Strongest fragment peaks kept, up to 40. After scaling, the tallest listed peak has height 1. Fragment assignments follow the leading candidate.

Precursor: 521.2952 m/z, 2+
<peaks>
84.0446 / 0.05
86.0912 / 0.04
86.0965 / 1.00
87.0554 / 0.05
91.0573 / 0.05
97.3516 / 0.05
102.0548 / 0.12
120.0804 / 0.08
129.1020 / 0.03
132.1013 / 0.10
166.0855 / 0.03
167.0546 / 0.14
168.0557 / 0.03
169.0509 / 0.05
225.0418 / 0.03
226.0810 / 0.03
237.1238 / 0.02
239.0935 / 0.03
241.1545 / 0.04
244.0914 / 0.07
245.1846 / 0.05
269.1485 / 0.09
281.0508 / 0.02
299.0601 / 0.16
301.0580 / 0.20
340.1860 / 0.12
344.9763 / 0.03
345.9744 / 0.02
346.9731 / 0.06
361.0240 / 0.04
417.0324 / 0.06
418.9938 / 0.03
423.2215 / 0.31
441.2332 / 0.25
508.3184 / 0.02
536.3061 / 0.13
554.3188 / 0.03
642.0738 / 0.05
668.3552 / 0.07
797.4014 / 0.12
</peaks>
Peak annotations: 132.10 is y1 | 245.18 is y2 | 269.15 is b2 | 340.19 is b3 | 441.23 is b4 | 554.32 is b5 | 668.36 is b6 | 797.40 is b7 | 423.22 is b4-H2O | 536.31 is b5-H2O | 241.15 is a2 | 226.08 is NE-H2O internal | 244.09 is NE internal | 84.04 is imm. E-H2O | 86.10 is imm. L/I | 87.06 is imm. N | 102.05 is imm. E
Sequence: [+26.0157]-LEATINELI
Reliability: probable, 90%
Modified residues: an acetaldehyde adduct on the N-terminus
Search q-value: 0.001
Residues whose order the peaks leave open: L1-E2

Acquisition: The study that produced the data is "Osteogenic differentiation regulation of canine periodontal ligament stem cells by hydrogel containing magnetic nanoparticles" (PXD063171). Derived from Canis lupus lupus. Experimental condition: material: periodontal ligament stem cells. The proteins had been digested by trypsin. The instrument used was Q Exactive.